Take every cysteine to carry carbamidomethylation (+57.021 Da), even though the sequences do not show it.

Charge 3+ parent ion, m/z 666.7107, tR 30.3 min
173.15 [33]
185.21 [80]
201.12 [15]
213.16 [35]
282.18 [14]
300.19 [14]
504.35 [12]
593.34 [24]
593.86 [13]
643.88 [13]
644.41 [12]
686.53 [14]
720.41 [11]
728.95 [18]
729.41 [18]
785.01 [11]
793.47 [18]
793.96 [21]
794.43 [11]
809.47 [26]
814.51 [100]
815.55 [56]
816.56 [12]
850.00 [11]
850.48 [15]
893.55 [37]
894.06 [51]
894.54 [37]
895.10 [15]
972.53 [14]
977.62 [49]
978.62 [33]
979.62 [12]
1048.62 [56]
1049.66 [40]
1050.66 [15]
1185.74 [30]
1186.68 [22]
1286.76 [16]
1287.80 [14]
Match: VLSIEGLTHAYPGRPLFK (secure, 99%)
Modifications: none | Elemental formula: C94H148N24O24 | Error: +0.2 ppm | Bonds covered: 10 of 17 | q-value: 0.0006 | Species: Chlamydomonas reinhardtii | Measured neutral mass: 1997.110 Da | Order taken from the database: V1-L2, G6-L7, P12-R14, P15-K18
Fragment matches: 185.21 = a2, 213.16 = b2, 282.18 = b3-H2O, 300.19 = b3, 504.35 = y4, 643.88 = y11(2+), 728.95 = y13(2+), 793.47 = y14(2+), 814.51 = y7, 815.55 = y7 M+1, 850.00 = y15(2+), 893.55 = y16(2+), 977.62 = y8, 978.62 = y8 M+1, 1048.62 = y9, 1049.66 = y9 M+1, 1185.74 = y10, 1186.68 = y10 M+1, 1286.76 = y11, 1287.80 = y11 M+1

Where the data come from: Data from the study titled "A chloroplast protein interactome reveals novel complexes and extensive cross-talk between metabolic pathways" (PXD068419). The sample analysed here came from Chlamydomonas reinhardtii. Affinity purification-mass spectrometry of Venus-3xFLAG-tagged chloroplast proteins in Chlamydomonas reinhardtii was used to map chloroplast protein-protein interactions. Each tagged bait line was purified twice from independently grown cultures, and co-purifying proteins were identified by LC-MS/MS. Sample details: material: cells; genotype: expressing Venus-3xFLAG-tagged chloroplast protein; treatment: anti-FLAG affinity purification; medium: TP medium, air bubbling, 150 umol photons m-2 s-1 light; extract: FLAG pull-down eluate, in-gel tryptic digest. Protein cleavage by trypsin. MS instrument: Orbitrap Fusion Lumos. MS2 resolution: low (0.5 m/z tolerance).